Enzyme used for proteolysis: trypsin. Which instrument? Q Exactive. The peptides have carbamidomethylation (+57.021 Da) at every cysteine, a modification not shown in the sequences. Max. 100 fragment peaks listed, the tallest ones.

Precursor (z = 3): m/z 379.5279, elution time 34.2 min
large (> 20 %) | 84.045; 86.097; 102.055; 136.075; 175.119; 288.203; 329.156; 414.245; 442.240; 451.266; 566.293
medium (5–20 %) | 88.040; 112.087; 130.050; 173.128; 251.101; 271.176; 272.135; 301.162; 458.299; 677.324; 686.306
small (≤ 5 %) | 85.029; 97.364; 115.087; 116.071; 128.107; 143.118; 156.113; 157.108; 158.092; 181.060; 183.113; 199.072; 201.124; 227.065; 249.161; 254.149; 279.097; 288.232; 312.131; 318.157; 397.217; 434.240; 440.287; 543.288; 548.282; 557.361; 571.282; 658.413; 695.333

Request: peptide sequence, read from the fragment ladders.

For precursor m/z 379.5279 and charge 3+: neutral mass 1135.562 Da.

y series read C-terminus first; origin at water plus a proton (19.018):
y1 175.119: +156.101 = R
y2 288.203: +113.084 = L/I
y3 451.266: +163.063 = Y
y4 566.293: +115.027 = D
y5 695.333: +129.040 = E
Step from the last y ion to MH+: 441.24 = an unresolved gap

Reading from the N-terminal end, the b series starts at a proton (1.007):
b2 272.135: +271.128 = a gap consistent with D + R
b3 329.156: +57.021 = G
b4 442.240: +113.084 = L/I
b5 571.282: +129.042 = E
b6 686.306: +115.024 = D
Delta (MH+ - H2O - last b): 432.25 = an unresolved gap

The steps fix [gap 271.128]GLEDYLR, where a mass stands for residues that they leave open. Each L may be isoleucine.

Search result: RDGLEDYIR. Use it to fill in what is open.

271.128: RD, 271.128 by calculation
Whole peptide: calculated 1135.562 Da, measured 1135.562.

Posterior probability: 99%
Fragment matches: 175.119 y1; 288.203 y2; 451.266 y3; 566.293 y4; 695.333 y5; 272.135 b2; 329.156 b3; 442.240 b4; 571.282 b5; 686.306 b6; 157.108 y1-18; 158.092 y1-17; 271.176 y2-17; 434.240 y3-17; 548.282 y4-18; 677.324 y5-18; 312.131 b3-17; 301.162 a3; 414.245 a4; 543.288 a5; 251.101 int(DY-28); 279.097 int(DY); 84.045 immonium E-18; 86.097 immonium L/I; 88.040 immonium D; 102.055 immonium E; 112.087 immonium R-17; 136.075 immonium Y